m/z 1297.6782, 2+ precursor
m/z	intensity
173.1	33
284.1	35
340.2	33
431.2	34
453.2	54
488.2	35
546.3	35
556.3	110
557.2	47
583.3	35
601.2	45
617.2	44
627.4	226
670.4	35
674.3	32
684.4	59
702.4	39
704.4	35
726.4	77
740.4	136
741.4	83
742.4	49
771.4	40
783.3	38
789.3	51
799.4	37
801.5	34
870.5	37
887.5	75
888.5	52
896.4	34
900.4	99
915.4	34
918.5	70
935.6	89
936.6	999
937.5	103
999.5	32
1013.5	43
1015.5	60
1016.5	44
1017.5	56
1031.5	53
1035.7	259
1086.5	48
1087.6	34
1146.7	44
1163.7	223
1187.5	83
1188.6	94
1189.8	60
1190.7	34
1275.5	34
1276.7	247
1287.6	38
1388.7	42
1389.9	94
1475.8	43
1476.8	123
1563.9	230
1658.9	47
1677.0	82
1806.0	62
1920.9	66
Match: TSIEDQDELSSLLQVPLVAGTVNR[Label:13C(6)15N(4)] (prob. 99%)
Modifications: a heavy SILAC label on R24
Monoisotopic mass: 2593.3474 Da
Intensity explained: 70%
Taxon: Homo sapiens
Neutral mass: 2593.342 Da
Order taken from the database: T1-E4, P16-L17, G20-R24
Assignments:
- b3-H2O+, 284.1
- b4+, 431.2
- b5+, 546.3
- y5+, 556.3
- y5+ 13C, 557.2
- y6+, 627.4
- b6+, 674.3
- y7+, 726.4
- b7-H2O+, 771.4
- b7+, 789.3
- b8-H2O+, 900.4
- y9+, 936.6
- y9+ 13C, 937.5
- b9-H2O+, 1013.5
- y10-H2O+, 1017.5
- b9+, 1031.5
- y10+, 1035.7
- y11-NH3+, 1146.7
- y11+, 1163.7
- b11-H2O+, 1187.5
- b11-NH3+, 1188.6
- b11-NH3+ 13C, 1189.8
- y12+, 1276.7
- y13+, 1389.9
- y14+, 1476.8
- y15+, 1563.9
- b15+, 1658.9
- y16+, 1677.0
- y17+, 1806.0
- y18+, 1920.9

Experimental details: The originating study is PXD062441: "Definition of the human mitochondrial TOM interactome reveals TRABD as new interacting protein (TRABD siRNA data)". Organism(s): Homo sapiens. The study maps the human mitochondrial TOM complex interactome and identifies TRABD as a new interactor. In this dataset, HEK293 cells were treated with TRABD siRNA or non-targeting siRNA, SILAC labelled, and lysates were mixed to measure the effect of TRABD knockdown on the cellular proteome, in four biological replicates with a label switch. Recorded for this sample: strain: HEK293 Flp-In T-REx; material: whole cell lysate; medium: SILAC DMEM high glucose with 10% dialyzed FBS; time: 72 h after siRNA transfection; silac mix: TRABD siRNA versus non-targeting siRNA. The digesting enzyme was trypsin. MS2 spectra: HCD, acquired on Orbitrap Ascend. Fragment masses are of low resolution, good to about 0.5 m/z.